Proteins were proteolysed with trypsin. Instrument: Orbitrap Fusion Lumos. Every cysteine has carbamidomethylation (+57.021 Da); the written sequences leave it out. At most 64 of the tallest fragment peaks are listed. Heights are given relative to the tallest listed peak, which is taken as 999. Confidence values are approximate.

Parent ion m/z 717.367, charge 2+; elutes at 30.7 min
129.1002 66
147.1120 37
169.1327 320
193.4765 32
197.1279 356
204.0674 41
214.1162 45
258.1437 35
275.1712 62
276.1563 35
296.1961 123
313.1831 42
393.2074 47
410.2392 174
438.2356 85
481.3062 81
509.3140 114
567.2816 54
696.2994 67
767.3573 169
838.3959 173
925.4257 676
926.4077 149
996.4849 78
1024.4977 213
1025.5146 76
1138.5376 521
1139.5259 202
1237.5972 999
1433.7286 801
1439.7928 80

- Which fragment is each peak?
  1237.60: y11, 1433.73: prec, 925.43: y8, 1138.54: y10, 197.13: b2, 169.13: a2, 1024.50: y9, 410.24: b4, 838.40: y7, 767.36: y6, 296.20: b3, 509.31: b5, 438.24: y3, 996.48: b10, 275.17: y2, 567.28: y4, 393.21: b4-NH3, 147.11: y1, 258.14: y2-NH3

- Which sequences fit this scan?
  1. PVVNVSAAEEYQK 99%

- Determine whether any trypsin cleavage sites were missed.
  No site was missed.

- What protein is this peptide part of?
  LD40224p (Grx3, Q9VJZ6), residues 2 to 14.

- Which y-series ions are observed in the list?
  y1, y2, y3, y4, y6, y7, y8, y9, y10 and y11.

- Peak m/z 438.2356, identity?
  Ion: y3. m/z: 438.2356. Corresponds to the last 3 residues (YQK), charge 1+.